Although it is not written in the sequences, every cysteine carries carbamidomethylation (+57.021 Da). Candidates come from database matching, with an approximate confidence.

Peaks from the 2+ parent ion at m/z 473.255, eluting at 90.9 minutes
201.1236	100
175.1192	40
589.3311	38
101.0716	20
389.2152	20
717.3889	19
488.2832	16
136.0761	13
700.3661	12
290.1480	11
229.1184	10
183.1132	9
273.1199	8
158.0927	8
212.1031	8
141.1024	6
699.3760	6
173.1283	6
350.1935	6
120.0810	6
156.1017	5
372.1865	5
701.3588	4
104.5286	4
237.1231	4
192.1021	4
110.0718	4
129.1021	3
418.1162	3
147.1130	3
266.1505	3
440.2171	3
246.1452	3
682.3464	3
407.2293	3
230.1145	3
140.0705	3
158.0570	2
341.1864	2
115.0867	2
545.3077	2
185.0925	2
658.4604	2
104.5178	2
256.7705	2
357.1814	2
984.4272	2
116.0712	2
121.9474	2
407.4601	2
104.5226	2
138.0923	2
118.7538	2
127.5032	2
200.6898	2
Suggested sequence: DLQTVVDR
Confidence in the match: 99%
Formula: C39H68N12O15
Calculated monoisotopic mass: 944.4927 Da
Intensity explained: 74%
Observed mass: 944.495 Da
Labelled peaks:
- 101.0716: immonium Q
- 158.0927: y1-NH3
- 175.1192: y1
- 201.1236: a2
- 212.1031: internal-QT-H2O
- 229.1184: b2
- 230.1145: internal-QT
- 273.1199: y2-NH3
- 290.1480: y2
- 350.1935: y6-H2O++
- 357.1814: b3
- 372.1865: y3-NH3
- 389.2152: y3
- 407.2293: y7-NH3++
- 440.2171: b4-H2O
- 488.2832: y4
- 589.3311: y5
- 699.3760: y6-H2O
- 700.3661: y6-NH3
- 717.3889: y6

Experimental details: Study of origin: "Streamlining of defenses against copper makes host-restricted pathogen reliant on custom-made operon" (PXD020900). The sample analysed here came from Bordetella bronchiseptica. Conditions of this sample: material: cells; medium: Stainer-Scholte medium. Digest: trypsin. Analysis was carried out on Q Exactive.